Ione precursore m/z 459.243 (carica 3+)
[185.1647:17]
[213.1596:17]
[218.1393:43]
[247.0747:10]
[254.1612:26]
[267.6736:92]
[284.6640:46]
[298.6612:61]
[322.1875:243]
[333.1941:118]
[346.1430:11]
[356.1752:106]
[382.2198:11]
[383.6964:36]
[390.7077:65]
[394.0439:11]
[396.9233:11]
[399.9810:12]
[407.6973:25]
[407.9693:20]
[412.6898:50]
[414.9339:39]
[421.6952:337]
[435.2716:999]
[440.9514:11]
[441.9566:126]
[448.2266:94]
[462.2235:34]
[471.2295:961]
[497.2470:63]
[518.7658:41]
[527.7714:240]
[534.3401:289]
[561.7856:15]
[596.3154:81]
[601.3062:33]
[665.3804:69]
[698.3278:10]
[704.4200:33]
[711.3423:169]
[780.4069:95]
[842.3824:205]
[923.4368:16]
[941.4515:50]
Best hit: RPQDVDMVIFR (0.99)
Modified residues: none | Elemental formula: C60H98N18O17S | Calculated mass: 1374.7078 Da | Backbone bonds with an ion: 9 of 10 | Protein match: Isocitrate dehydrogenase [NADP] (icd, P65099) | Protein positions: 133-143 | Species: Staphylococcus aureus | Precursor neutral mass: 1374.707 Da | Residues the ladder does not order: R1-P2
Peak annotations:
mz,ion
322.1875,y2+
435.2716,y3+
218.1393,y3++
534.3401,y4+
267.6736,y4++
665.3804,y5+
333.1941,y5++
780.4069,y6+
390.7077,y6++
561.7856,y9++
254.1612,b2+
382.2198,b3+
497.2470,b4+
596.3154,b5+
298.6612,b5++
711.3423,b6+
356.1752,b6++
842.3824,b7+
421.6952,b7++
941.4515,b8+
471.2295,b8++
527.7714,b9++
601.3062,b10++
412.6898,b7-H2O++
923.4368,b8-H2O+
462.2235,b8-H2O++
518.7658,b9-H2O++
185.1647,int VI-CO
213.1596,int VI
247.0747,int DM
346.1430,int VDM

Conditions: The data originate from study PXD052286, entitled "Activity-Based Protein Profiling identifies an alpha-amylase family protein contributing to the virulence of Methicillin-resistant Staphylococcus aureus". Organism(s): Staphylococcus aureus. Sample conditions: strain: USA300 JE2; material: cells; medium: tryptic soy agar with 100 mM MgCl2; time: 24 h growth; extract: streptavidin enrichment of probe-labelled proteins. The peptides come from proteins digested with trypsin. Mass spectrometer: LTQ Orbitrap. Fragmentation method: CID.